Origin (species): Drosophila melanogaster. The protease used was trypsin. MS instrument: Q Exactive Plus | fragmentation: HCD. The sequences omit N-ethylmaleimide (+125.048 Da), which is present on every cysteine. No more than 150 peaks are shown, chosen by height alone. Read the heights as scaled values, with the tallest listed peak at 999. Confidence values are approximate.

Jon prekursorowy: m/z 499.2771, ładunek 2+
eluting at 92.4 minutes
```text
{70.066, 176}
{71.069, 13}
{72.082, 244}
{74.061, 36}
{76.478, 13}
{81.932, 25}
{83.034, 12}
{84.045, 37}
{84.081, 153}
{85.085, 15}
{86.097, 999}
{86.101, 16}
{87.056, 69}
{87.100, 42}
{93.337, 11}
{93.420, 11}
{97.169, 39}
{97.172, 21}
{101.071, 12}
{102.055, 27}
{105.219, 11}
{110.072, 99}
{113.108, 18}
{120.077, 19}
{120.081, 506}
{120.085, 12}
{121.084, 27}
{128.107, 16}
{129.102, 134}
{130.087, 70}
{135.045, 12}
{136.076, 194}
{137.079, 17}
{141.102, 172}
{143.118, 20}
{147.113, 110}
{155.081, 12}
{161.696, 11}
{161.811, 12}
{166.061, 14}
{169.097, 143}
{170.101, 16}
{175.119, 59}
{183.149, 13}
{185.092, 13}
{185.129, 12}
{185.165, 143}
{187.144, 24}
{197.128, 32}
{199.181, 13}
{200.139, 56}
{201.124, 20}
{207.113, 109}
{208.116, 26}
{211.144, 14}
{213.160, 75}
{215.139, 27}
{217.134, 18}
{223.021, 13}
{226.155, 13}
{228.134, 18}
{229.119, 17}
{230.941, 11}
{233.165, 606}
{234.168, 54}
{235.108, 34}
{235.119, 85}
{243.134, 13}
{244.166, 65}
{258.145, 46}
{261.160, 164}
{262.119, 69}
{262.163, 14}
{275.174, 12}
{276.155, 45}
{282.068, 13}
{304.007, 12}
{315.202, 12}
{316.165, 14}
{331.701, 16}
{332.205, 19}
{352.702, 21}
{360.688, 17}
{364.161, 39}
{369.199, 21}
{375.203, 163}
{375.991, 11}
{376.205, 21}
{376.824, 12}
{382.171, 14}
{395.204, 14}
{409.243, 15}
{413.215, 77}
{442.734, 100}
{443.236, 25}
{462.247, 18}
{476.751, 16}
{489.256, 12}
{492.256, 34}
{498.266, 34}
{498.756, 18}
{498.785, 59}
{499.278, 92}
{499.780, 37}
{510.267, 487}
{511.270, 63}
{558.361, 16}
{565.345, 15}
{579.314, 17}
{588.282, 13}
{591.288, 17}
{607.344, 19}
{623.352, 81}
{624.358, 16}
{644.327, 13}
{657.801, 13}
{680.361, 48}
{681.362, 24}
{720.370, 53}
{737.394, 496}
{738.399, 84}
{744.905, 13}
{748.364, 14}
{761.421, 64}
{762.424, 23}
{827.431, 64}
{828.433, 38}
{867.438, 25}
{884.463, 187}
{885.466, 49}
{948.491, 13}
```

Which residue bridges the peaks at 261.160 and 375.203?
The gap equals 114.043 and corresponds to asparagine (N), which has a residue mass of 114.043.

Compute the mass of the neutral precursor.
With 1.00728 as the proton mass, (m/z − 1.00728) × 2 = 996.540 Da.

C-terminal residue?
Lysine, i.e. K.

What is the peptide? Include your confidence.
1. LFNLPHEK (99%)

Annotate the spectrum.
147.113 y1+, 276.155 y2+, 413.215 y3+, 510.267 y4+, 623.352 y5+, 737.394 y6+, 369.199 y6++, 884.463 y7+, 442.734 y7++, 261.160 b2+, 375.203 b3+, 129.102 y1-H2O+, 130.087 y1-NH3+, 258.145 y2-H2O+, 395.204 y3-H2O+, 492.256 y4-H2O+, 720.370 y6-NH3+, 360.688 y6-NH3++, 867.438 y7-NH3+, 233.165 a2+, 499.278 precursor++, 183.149 int. LP-CO, 200.139 int. NL-CO, 211.144 int. LP, 228.134 int. NL, 235.119 int. PH, 262.119 int. FN, 364.161 int. PHE, 462.247 int. NLPH, 70.066 immonium P, 84.045 immonium E-H2O, 84.081 immonium K-NH3, 86.097 immonium L/I, 87.056 immonium N, 102.055 immonium E, 110.072 immonium H, 120.081 immonium F, 71.069 immonium P isotope, 85.085 immonium K-NH3 isotope, 87.100 immonium L/I isotope, 121.084 immonium F isotope, 234.168 a2+ isotope, 262.163 b2+ isotope, 376.205 b3+ isotope, 443.236 y7++ isotope, 499.780 precursor++ isotope, 511.270 y4+ isotope, 624.358 y5+ isotope, 738.399 y6+ isotope, 885.466 y7+ isotope

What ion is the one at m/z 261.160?
Ion b2+ is the peak at m/z 261.160: the first 2 residues (LF), charge 1+.